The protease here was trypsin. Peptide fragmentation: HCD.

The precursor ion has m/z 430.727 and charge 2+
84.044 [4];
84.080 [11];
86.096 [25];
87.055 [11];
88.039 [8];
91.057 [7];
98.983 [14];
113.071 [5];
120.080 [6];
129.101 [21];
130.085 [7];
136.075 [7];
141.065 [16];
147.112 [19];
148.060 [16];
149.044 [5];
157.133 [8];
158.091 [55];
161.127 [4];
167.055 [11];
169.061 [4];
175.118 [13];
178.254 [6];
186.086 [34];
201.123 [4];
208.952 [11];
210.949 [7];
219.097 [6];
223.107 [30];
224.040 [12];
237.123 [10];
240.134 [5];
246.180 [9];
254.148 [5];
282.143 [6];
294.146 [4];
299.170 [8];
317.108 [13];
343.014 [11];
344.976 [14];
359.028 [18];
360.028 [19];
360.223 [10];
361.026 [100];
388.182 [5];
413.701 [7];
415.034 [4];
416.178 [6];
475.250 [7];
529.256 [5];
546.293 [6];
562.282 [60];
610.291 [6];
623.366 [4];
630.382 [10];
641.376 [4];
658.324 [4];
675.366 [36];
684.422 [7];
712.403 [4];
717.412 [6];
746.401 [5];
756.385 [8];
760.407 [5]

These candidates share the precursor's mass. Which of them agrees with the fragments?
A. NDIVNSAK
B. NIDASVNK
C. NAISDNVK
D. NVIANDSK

Option C. Ion matches (b and y): 2 for A, 3 for B, 9 for C and 2 for D.

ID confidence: 99%
Marked peaks: y1 (147.112), y2 (246.180), y3 (360.223), y4 (475.250), y5 (562.282), y6 (675.366), y7 (746.401), b2 (186.086), b3 (299.170), y1-H2O (129.101), y1-NH3 (130.085), b2-NH3 (169.061), b3-NH3 (282.143), a1 (87.055), a2 (158.091), int. SDN (317.108), int. SDNV (416.178), imm K-NH3 (84.080), imm L/I (86.096), imm D (88.039)